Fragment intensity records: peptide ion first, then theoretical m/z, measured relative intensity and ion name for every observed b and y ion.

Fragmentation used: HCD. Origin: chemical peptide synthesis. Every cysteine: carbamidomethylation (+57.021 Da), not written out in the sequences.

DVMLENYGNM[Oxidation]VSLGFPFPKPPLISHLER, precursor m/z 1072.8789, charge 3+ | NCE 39
175.12 35 y1
215.10 80 b2
346.14 44 b3
459.23 5 b4
482.78 15 y8^2
531.31 35 y9^2
554.30 8 y4
588.27 6 b5
641.34 18 y5
754.42 10 y6
765.94 8 y13^2
964.56 17 y8
1061.61 100 y9
1286.76 37 y11
1433.83 9 y12
1530.88 43 y13

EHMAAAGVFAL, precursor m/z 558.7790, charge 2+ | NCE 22
132.10 14 y1
203.14 47 y2
267.11 1 b2
334.64 1 b7^2
350.21 25 y3
384.18 18 b8^2
398.15 1 b3
449.28 1 y4
457.71 100 b9^2
469.19 2 b4
493.23 71 b10^2
506.30 2 y5
540.22 5 b5
577.33 2 y6
611.26 7 b6
648.37 1 y7
668.28 9 b7
767.35 84 b8
850.45 2 y9
914.42 52 b9
985.46 19 b10

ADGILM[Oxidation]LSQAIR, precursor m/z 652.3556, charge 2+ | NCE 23
175.12 37 y1
187.07 4 b2
244.09 25 b3
288.20 15 y2
357.18 51 b4
359.24 22 y3
417.73 4 y7^2
470.26 25 b5
474.27 47 y8^2
487.30 20 y4
530.81 8 y9^2
559.32 23 y10^2
574.33 66 y5
616.84 7 y11^2
617.30 21 b6
687.41 54 y6
730.38 18 b7
817.41 7 b8
834.45 74 y7
945.47 5 b9
947.53 100 y8
1016.51 7 b10
1060.62 2 y9
1117.64 3 y10
1129.59 10 b11

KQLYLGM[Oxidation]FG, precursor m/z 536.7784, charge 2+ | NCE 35
223.11 100 y2
257.16 8 b2
323.70 4 b5^2
352.21 5 b6^2
370.14 9 y3
370.24 16 b3
425.73 2 b7^2
427.16 5 y4
499.26 1 b8^2
533.31 18 b4
540.25 3 y5
646.39 11 b5
703.41 49 b6
850.45 18 b7

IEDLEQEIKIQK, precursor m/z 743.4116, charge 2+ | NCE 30
147.11 51 y1
243.13 60 b2
275.17 33 y2
358.16 100 b3
388.26 27 y3
471.24 16 b4
508.29 5 y8^2
516.35 41 y4
564.83 18 y9^2
600.29 8 b5
622.35 43 y10^2
629.43 27 y5
686.87 29 y11^2
728.35 19 b6
758.48 27 y6
857.39 20 b7
886.54 46 y7
970.47 19 b8
1015.58 53 y8
1098.57 5 b9
1128.66 18 y9
1211.65 25 b10
1243.69 41 y10
1372.73 7 y11

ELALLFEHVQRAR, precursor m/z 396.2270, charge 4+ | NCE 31
175.12 8 y1
243.13 4 b2
246.16 1 y2
256.15 1 y6^3
265.66 1 y4^2
315.20 3 y5^2
348.19 8 y8^3
383.73 24 y6^2
385.88 10 y9^3
423.58 1 y10^3
448.25 32 y7^2
521.78 100 y8^2
530.32 2 y4
578.32 80 y9^2
629.38 2 y5
634.86 8 y10^2
670.38 2 y11^2

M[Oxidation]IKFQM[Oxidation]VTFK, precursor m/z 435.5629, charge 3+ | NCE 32
147.11 100 y1
195.11 4 b3^2
247.65 4 y4^2
261.13 12 b2
294.18 70 y2
332.68 5 b5^2
389.22 3 b3
395.23 73 y3
458.73 3 y7^2
494.30 43 y4
522.78 22 y8^2
536.29 7 b4
641.33 22 y5
664.35 11 b5
769.39 15 y6
916.46 16 y7

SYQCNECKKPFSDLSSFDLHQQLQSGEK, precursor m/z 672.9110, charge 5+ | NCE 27
147.11 15 y1
251.10 37 b2
333.18 5 y3
379.16 12 b3
420.21 18 y4
477.24 5 y12^3
527.77 28 y9^2
548.27 14 y5
548.90 13 b13^3
584.31 72 y10^2
611.30 6 y16^3
641.82 44 y11^2
661.35 20 y6
715.36 53 y12^2
721.68 8 y19^3
758.87 92 y13^2
764.38 8 y20^3
789.41 18 y7
802.39 100 y14^2
822.84 58 b13^2
858.93 11 y15^2
860.42 10 y22^3
879.38 12 b14^2
903.44 8 y23^3
916.44 6 y16^2
917.47 22 y8
941.45 10 y24^3
959.96 9 y17^2
1054.53 7 y9
1082.02 10 y19^2

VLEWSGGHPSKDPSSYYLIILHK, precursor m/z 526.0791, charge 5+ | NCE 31
147.11 43 y1
213.16 100 b2
255.67 12 y4^2
284.17 59 y2
312.22 15 y5^2
342.20 22 b3
368.76 12 y6^2
397.26 51 y3
510.34 99 y4
587.66 15 y15^3
589.80 13 b11^2
618.85 12 y10^2
623.42 89 y5
652.35 20 y17^3
667.38 31 y11^2
671.36 32 y18^3
700.37 81 y19^3
736.51 48 y6
739.36 14 b14^2
762.40 34 y20^3
880.98 28 y15^2
899.57 23 y7